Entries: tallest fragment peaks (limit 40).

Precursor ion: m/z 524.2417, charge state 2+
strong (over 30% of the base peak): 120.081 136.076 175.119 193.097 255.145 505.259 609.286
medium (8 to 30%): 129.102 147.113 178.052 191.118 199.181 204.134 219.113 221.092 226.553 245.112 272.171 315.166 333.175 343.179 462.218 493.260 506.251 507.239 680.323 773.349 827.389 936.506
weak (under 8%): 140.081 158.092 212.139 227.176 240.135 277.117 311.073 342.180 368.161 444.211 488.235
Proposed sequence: GYFAFEEGK
Match confidence: very high, 99%
Calculated monoisotopic mass: 1046.4709 Da
Error: -2.0 ppm
Intensity explained: 54%
Bond coverage: 7 of 8
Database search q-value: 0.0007
Species: Fervidobacterium pennivorans
Measured neutral mass: 1046.469 Da
Residues the ladder does not order: G1-Y2
Annotated peaks: 120.081 -> F immonium; 129.102 -> y1-H2O; 136.076 -> Y immonium; 147.113 -> y1; 191.118 -> internal FA-CO; 193.097 -> a2; 204.134 -> y2; 219.113 -> internal FA; 221.092 -> b2; 277.117 -> internal FE; 315.166 -> y3-H2O; 333.175 -> y3; 368.161 -> b3; 444.211 -> y4-H2O; 462.218 -> y4; 609.286 -> y5; 680.323 -> y6; 827.389 -> y7

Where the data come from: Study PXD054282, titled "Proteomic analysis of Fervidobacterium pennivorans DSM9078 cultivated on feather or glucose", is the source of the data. This one is from Fervidobacterium pennivorans DSM 9078. The study asks which enzymes the thermophilic anaerobe Fervidobacterium pennivorans DSM 9078 uses to degrade chicken feather keratin. Cells were grown with feather or glucose as the sole carbon source, and both the cellular proteome and the exoproteome were analysed by label-free shotgun proteomics. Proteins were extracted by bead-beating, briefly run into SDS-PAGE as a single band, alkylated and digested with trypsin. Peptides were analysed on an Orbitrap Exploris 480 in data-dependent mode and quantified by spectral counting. Experimental condition: strain: DSM 9078; genome: CP003260. Protease for the digest: trypsin. Acquisition instrument: Orbitrap Exploris 480.